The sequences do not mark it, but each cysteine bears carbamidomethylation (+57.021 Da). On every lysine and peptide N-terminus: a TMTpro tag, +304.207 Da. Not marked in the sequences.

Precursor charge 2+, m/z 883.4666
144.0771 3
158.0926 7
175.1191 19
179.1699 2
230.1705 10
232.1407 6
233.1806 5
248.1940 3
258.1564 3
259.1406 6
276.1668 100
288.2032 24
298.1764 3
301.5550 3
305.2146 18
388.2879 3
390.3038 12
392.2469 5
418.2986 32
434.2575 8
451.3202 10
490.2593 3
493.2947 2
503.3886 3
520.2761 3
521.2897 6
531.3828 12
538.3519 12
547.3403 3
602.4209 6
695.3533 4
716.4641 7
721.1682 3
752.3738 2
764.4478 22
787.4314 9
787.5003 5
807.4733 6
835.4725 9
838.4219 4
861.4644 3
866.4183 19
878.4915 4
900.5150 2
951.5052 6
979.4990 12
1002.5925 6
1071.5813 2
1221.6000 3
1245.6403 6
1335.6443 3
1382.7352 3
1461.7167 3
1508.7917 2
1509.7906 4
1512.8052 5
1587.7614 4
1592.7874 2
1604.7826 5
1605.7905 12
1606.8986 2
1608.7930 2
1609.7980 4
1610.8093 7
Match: SESSGNLPSIVDTR, 99%
Formula: C67[13C]7H125N19[15N]2O28
Explained intensity: 46%
Cleavages seen: 9 of 13
Protein: A-kinase anchor protein 1, mitochondrial (Akap1, O88884)
Residues: 101-114
Observed mass: 1764.919 Da
Order taken from the database: P8-I10, V11-D12
Peak identities: y2+ = 276.1668, y1+ = 175.1191, b6+ = 866.4183, cleaved tag = 305.2146, b7+ = 979.4990, y7+ = 787.4314, y1-NH3+ = 158.0926, y2-NH3+ = 259.1406, y12+ = 1245.6403, b2+ = 521.2897, a7+ = 951.5052, b1+ = 392.2469, a6+ = 838.4219, b4+ = 695.3533, y2-H2O+ = 258.1564, internal LPS = 298.1764, y4+ = 490.2593, b5+ = 752.3738, y10+ = 1071.5813, y8+ = 900.5150, a2+ = 493.2947

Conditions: Taxonomy: Rattus norvegicus. Sample conditions: material: whole brain. Cleavage enzyme: trypsin. Mass spectrometer Orbitrap Fusion, fragmentation HCD.